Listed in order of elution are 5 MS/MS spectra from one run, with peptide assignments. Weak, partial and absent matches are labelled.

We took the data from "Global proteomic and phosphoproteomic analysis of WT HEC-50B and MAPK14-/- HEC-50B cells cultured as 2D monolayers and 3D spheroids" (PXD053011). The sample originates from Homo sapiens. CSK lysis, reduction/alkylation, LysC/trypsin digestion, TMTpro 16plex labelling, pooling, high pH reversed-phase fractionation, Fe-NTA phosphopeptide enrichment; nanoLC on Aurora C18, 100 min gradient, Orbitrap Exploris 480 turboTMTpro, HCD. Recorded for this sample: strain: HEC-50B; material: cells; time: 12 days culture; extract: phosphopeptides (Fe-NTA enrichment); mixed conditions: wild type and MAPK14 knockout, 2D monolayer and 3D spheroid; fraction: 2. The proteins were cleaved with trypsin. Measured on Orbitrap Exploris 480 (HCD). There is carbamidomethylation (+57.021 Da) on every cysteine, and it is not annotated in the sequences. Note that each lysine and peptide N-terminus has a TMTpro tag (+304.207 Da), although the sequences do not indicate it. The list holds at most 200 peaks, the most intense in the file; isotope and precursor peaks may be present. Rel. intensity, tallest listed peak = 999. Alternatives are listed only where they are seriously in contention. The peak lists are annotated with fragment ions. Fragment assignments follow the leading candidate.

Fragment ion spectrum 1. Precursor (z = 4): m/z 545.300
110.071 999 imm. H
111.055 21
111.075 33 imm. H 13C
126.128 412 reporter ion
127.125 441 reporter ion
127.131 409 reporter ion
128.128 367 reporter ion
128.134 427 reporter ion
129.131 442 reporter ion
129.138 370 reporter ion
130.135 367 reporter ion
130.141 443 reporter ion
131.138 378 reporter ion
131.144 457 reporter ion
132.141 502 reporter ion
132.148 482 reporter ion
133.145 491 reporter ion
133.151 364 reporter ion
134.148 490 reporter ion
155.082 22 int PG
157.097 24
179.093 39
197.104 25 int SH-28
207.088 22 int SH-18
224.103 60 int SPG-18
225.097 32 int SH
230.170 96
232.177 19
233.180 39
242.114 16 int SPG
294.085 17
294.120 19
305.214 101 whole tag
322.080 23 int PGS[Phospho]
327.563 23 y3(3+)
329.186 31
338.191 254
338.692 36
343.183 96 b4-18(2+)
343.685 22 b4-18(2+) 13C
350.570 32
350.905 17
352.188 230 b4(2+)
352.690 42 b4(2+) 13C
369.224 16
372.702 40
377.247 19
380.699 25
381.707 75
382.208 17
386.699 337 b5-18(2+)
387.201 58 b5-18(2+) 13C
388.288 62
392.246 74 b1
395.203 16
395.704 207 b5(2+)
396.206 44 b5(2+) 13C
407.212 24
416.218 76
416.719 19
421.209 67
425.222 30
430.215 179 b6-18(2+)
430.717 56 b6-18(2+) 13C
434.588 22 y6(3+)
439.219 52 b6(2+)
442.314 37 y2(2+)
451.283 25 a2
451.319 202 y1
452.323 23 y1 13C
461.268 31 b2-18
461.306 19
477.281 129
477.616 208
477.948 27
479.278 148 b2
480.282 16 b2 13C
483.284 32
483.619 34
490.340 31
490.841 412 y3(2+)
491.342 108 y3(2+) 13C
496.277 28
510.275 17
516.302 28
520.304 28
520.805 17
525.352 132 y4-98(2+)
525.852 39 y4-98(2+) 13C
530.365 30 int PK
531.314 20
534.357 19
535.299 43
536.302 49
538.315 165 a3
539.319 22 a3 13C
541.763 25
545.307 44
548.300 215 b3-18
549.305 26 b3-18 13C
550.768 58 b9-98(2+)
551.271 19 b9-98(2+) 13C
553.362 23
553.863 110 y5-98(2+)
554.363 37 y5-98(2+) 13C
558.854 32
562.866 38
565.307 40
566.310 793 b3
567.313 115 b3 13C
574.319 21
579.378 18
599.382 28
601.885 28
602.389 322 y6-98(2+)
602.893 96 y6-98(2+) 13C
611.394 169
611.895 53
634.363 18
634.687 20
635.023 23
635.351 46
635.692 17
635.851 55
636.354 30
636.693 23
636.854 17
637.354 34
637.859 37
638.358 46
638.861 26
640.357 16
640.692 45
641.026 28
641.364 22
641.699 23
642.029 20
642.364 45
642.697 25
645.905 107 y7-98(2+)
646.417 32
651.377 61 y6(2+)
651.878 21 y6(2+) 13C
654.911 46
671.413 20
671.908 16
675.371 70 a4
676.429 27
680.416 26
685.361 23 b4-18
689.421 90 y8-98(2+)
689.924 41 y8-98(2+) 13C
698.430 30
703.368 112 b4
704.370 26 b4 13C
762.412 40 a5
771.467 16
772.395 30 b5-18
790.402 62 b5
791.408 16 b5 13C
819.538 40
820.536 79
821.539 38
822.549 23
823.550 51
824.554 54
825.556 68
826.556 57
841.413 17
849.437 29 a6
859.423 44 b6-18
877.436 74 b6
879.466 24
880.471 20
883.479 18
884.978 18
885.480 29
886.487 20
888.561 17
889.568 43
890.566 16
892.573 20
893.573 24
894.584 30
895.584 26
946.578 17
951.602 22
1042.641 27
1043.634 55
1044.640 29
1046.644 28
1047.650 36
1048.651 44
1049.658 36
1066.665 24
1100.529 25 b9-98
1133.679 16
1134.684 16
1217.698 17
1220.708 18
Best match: SSSHSSPGS[Phospho]PKK
Reliability: 0.99
From protein: Zinc finger CCHC domain-containing protein 8 (ZCCHC8, Q6NZY4)

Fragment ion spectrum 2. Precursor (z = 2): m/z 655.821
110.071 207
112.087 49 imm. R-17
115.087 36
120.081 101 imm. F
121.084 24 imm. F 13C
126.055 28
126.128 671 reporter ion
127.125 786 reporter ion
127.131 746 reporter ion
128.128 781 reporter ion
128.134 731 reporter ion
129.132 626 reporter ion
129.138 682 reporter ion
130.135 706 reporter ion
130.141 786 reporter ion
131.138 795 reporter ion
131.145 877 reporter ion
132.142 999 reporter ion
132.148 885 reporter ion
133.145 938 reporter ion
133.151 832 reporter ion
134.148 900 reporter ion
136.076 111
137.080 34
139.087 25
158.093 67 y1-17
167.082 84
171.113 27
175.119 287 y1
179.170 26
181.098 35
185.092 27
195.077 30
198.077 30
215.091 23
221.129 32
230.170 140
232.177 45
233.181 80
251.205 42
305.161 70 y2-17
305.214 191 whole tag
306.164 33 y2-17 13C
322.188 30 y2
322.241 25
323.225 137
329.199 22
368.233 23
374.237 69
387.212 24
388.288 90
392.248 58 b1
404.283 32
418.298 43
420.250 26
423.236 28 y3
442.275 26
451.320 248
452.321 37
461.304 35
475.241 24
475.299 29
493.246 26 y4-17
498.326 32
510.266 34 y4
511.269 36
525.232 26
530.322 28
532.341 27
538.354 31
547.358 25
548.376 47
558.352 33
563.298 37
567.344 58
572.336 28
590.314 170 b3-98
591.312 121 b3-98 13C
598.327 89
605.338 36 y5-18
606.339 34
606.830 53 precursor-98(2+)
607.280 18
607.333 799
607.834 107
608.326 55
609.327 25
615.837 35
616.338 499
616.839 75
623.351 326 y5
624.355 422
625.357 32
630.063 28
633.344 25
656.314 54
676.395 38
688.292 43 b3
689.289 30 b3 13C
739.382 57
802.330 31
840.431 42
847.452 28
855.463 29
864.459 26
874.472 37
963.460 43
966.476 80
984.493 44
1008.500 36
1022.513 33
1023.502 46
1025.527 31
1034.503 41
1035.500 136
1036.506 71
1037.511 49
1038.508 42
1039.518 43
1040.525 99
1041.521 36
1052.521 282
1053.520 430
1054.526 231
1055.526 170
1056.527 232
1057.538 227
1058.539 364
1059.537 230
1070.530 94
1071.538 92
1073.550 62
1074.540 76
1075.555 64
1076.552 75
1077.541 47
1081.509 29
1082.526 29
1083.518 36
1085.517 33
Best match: ST[Phospho]DISTFR
Reliability: 0.70
Runners-up: S[Phospho]TDISTFR [0.30]
From protein: GH3 domain-containing protein (GHDC, Q8N2G8)

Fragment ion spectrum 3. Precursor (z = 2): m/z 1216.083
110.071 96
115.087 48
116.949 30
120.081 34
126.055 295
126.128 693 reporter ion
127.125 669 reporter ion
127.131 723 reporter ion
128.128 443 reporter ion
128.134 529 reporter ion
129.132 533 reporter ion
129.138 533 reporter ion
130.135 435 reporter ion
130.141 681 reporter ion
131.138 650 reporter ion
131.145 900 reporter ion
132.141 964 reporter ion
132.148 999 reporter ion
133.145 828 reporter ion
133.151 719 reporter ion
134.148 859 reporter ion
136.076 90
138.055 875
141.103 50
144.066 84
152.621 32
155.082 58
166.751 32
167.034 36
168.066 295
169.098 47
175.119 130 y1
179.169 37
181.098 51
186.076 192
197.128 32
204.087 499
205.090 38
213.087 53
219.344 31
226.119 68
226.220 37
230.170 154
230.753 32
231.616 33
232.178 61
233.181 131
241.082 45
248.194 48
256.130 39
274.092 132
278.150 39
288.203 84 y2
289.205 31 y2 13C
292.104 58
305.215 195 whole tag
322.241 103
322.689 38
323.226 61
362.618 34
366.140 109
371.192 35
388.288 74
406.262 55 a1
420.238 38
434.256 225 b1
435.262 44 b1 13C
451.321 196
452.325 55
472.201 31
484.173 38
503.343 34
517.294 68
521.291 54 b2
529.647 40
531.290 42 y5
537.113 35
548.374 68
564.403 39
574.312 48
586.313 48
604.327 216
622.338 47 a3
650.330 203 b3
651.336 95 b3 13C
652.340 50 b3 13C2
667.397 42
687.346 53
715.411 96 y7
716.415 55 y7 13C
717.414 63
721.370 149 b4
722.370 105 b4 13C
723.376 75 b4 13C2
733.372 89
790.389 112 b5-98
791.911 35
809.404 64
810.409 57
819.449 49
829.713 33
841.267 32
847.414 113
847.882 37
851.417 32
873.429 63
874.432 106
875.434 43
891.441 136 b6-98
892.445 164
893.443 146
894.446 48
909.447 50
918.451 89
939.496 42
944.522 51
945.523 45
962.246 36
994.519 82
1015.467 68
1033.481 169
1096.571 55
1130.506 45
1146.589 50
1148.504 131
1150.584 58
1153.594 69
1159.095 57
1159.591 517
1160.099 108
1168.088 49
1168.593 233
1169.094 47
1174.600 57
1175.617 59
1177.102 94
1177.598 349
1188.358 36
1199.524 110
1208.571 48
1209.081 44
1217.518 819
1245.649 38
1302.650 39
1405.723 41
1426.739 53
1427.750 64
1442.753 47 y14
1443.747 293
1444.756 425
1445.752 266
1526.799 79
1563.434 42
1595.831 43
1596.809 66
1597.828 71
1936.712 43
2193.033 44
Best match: ESEAS[Phospho]TPTATEVEALGGELR
Reliability: 0.40
Runners-up: ESEAST[Phospho]PTATEVEALGGELR [0.35]; ESEASTPT[Phospho]ATEVEALGGELR [0.10]; ESEASTPTAT[Phospho]EVEALGGELR [0.05]
From protein: FERM domain-containing protein 5 (FRMD5, Q7Z6J6)

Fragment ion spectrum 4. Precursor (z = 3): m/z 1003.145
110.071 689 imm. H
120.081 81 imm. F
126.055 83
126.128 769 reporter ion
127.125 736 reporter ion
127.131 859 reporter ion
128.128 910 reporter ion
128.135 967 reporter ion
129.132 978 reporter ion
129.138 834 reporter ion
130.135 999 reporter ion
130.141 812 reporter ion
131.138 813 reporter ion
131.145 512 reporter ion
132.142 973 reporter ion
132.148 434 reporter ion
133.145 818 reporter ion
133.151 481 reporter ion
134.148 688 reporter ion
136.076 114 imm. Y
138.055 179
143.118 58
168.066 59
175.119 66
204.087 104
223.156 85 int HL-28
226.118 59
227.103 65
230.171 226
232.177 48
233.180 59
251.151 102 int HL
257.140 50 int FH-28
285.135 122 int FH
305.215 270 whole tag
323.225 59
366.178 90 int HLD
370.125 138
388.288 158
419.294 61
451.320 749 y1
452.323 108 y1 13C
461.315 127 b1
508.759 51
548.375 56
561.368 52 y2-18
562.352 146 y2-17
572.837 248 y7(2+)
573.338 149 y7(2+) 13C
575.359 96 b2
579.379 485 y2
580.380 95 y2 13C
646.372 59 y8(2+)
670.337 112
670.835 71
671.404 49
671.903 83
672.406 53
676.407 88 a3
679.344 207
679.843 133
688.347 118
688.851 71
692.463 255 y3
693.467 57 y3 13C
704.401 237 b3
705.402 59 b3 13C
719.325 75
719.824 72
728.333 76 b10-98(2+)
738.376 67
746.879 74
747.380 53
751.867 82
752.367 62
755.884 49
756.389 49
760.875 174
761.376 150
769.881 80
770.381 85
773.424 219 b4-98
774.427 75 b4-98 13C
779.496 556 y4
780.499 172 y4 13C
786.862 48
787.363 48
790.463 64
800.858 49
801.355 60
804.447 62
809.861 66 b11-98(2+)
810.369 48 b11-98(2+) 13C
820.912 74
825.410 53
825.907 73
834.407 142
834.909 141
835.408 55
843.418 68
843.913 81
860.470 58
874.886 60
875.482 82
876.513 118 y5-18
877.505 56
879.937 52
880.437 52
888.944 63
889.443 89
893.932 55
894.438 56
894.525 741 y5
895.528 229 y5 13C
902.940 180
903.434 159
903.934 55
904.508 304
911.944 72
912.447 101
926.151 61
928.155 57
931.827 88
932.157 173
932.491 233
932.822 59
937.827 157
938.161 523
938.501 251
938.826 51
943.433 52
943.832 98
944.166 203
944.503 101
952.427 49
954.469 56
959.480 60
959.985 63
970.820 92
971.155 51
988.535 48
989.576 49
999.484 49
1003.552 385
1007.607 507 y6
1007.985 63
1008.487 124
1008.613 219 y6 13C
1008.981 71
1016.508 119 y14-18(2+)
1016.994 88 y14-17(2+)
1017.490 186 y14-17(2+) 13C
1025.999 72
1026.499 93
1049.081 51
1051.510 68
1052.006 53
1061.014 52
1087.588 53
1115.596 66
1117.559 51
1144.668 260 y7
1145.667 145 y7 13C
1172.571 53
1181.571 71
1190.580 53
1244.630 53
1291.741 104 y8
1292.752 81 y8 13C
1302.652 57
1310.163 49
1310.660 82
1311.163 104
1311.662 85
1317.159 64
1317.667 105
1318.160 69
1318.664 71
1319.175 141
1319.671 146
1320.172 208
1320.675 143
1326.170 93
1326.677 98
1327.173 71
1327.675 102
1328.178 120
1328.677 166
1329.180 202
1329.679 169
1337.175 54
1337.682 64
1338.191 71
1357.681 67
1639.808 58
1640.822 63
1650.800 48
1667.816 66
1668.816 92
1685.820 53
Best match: RNES[Phospho]SS[Phospho]SVQNYFHLDSLQK
Reliability: 0.15
Runners-up: RNESS[Phospho]S[Phospho]SVQNYFHLDSLQK [0.15]; RNES[Phospho]SSS[Phospho]VQNYFHLDSLQK [0.15]; RNESS[Phospho]SS[Phospho]VQNYFHLDSLQK [0.15]

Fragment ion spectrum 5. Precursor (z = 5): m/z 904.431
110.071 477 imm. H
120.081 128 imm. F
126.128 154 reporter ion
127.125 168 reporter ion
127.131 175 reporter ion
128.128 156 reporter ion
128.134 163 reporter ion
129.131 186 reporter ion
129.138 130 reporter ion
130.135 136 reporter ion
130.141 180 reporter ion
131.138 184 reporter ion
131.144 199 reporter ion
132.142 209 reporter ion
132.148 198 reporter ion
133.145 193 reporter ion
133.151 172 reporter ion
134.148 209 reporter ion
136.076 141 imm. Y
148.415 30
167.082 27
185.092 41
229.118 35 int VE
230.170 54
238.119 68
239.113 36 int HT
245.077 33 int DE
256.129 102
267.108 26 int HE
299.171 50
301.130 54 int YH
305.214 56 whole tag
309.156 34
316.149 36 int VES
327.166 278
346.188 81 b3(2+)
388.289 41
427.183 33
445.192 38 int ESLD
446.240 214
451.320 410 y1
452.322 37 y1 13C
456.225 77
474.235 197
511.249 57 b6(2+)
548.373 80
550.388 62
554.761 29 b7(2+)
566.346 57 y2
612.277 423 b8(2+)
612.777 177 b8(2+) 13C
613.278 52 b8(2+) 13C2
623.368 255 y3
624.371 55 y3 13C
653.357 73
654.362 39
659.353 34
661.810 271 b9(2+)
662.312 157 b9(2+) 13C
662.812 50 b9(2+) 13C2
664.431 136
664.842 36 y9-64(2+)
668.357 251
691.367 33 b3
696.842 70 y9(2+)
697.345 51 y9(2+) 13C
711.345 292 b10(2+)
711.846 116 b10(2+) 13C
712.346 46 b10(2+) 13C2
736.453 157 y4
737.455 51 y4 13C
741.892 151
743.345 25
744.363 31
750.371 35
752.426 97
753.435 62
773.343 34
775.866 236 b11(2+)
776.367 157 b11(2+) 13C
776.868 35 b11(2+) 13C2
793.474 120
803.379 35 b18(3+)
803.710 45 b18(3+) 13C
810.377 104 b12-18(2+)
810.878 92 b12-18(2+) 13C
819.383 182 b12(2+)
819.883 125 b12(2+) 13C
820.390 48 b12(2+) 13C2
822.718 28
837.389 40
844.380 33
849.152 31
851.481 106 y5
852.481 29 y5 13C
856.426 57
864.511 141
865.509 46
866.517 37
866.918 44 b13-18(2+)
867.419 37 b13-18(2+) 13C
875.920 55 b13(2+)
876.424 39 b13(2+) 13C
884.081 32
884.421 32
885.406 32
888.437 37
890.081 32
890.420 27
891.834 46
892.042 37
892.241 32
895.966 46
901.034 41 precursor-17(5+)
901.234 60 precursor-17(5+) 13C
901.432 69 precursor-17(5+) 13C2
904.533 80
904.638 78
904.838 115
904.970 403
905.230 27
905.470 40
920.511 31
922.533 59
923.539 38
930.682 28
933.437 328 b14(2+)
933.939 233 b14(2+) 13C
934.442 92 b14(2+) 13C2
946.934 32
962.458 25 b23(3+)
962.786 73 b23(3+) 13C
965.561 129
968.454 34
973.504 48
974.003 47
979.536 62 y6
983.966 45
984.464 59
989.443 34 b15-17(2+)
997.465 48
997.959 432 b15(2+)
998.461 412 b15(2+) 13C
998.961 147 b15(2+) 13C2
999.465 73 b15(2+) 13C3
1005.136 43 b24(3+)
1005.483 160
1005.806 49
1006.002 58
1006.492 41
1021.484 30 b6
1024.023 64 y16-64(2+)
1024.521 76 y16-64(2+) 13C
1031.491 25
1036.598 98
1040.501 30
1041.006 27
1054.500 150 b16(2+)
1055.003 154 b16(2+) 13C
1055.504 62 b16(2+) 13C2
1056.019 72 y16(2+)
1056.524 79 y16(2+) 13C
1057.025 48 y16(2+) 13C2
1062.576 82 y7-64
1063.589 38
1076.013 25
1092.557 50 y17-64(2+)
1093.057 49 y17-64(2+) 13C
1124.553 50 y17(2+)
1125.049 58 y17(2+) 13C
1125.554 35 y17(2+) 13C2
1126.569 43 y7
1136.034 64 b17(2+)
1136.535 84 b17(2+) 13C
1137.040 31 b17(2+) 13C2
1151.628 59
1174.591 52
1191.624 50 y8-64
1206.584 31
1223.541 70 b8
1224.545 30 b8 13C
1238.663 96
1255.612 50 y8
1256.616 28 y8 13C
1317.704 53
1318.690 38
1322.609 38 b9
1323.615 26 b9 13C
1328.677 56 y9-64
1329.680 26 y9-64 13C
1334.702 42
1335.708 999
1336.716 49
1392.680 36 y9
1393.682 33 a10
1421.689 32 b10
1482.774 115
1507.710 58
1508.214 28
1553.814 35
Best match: RDDSNESDVVESLDEIYHTGTFAQIHEM[Oxidation]QDLGDK
Reliability: 0.90
From protein: Lon protease homolog, mitochondrial (LONP1, P36776)